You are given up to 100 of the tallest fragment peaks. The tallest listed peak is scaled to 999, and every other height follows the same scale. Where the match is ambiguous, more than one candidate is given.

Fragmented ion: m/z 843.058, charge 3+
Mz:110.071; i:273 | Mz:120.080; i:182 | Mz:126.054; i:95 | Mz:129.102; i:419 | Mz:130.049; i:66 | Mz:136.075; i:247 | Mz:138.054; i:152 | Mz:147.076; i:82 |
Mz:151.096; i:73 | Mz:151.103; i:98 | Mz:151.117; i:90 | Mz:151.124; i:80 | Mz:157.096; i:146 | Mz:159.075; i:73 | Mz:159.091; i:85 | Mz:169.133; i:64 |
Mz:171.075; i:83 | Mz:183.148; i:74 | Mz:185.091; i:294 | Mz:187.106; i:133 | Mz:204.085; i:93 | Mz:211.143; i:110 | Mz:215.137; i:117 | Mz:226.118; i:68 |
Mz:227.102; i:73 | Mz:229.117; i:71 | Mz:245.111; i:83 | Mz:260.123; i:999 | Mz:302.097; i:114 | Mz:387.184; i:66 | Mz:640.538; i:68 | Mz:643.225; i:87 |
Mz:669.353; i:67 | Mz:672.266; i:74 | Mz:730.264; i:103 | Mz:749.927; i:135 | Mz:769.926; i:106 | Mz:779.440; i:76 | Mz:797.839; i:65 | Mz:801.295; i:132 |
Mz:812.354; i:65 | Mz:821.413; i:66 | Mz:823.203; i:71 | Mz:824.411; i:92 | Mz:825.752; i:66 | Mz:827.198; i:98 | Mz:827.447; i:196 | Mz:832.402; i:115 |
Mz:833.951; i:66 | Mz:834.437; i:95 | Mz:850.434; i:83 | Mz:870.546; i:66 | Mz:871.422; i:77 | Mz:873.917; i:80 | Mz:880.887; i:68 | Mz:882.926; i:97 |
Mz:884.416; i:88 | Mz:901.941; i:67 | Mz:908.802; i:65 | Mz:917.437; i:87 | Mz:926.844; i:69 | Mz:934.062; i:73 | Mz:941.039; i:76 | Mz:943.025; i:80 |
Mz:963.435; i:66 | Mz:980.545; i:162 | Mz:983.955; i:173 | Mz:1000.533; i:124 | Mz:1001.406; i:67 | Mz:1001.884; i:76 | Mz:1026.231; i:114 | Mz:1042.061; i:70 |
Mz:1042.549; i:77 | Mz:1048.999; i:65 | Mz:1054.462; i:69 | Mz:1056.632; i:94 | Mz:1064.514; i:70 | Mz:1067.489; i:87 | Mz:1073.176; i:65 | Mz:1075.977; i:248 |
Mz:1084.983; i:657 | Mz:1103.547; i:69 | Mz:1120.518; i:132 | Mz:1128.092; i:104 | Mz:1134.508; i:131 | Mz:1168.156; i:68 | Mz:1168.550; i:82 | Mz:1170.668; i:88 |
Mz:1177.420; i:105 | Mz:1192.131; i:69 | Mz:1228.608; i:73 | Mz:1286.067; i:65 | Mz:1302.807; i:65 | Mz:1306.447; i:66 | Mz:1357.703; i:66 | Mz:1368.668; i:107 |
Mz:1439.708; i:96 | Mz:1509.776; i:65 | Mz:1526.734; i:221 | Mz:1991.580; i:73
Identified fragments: 260.123 (y3), 1084.983 (b19(2+)), 110.071 (H immonium), 1075.977 (b19-18(2+)), 136.075 (Y immonium), 1526.734 (b13), 983.955 (b17(2+)), 1134.508 (b20(2+)), 832.402 (b14(2+)), 1368.668 (b11), 882.926 (b15(2+)), 1439.708 (b12), 917.437 (b16-18(2+)), 1168.550 (b9), 873.917 (b15-18(2+)), 1001.406 (y10)
Interpretation: EDQYYLRVTTVASHTSDSDVPSG (confidence 90%)
Modified residues: none
Bond coverage: 9 of 22
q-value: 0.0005
Protein match: Clusterin (CLU, P10909)
Species: Homo sapiens
Residues the ladder does not order: E1-T9, T10-V11, S16-D17, S18-D19, P21-G23

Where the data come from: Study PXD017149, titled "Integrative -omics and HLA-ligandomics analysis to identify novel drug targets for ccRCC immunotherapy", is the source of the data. Taxonomy: Homo sapiens. Enzyme: none (no digestion step). The measurements used LTQ Orbitrap as the mass spectrometer and HCD for fragmentation.